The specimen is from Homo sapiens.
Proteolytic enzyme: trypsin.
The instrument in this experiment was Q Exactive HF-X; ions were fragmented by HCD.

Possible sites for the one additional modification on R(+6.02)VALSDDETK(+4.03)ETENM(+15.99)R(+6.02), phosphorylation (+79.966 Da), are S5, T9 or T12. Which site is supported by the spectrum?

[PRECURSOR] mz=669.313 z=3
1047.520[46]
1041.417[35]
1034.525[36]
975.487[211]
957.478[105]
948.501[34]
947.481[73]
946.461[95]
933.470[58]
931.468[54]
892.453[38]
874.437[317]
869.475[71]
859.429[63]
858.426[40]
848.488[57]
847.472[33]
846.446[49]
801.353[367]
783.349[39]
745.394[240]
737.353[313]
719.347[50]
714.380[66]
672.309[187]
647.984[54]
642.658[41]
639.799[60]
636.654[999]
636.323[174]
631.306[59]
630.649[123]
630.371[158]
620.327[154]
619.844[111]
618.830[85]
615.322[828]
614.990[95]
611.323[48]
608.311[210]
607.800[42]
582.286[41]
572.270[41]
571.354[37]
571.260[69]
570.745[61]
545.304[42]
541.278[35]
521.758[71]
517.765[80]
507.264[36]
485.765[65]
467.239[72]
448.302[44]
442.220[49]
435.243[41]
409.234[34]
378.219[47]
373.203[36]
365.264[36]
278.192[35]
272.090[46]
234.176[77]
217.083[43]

On the basis of y8 2+ at 517.765, y9 2+ at 582.286 and y10 2+ at 639.799, the site that fits is S5, not T9. Localization to S5 is in line with y8 2+ at 517.765, y5 at 672.309 and y6 at 801.353; localization to T12 is not. The position is S5, as in R(+6.02)VALS(+79.97)DDETK(+4.03)ETENM(+15.99)R(+6.02).

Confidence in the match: very strong
Interpreted peaks:
636.654 → precursor-H3PO4 3+
801.353 → y6
874.437 → b8-H3PO4
737.353 → y6-CH4SO
745.394 → b7-H3PO4
975.487 → b9-H3PO4
608.311 → y5-CH4SO
672.309 → y5
630.371 → b6-H3PO4
618.830 → b11-H3PO4 2+
517.765 → y8 2+
234.176 → TK(+4.03) internal
467.239 → y7 2+
869.475 → y7-CH4SO
571.260 → y4
485.765 → y8-CH4SO 2+
639.799 → y10 2+
933.470 → y7
647.984 → precursor-CH4SO 3+
442.220 → y3
378.219 → y3-CH4SO
607.800 → y10-CH4SO 2+
582.286 → y9 2+
435.243 → y7-CH4SO 2+
783.349 → y6-H2O
507.264 → y4-CH4SO
1034.525 → y8
373.203 → b7-H3PO4 2+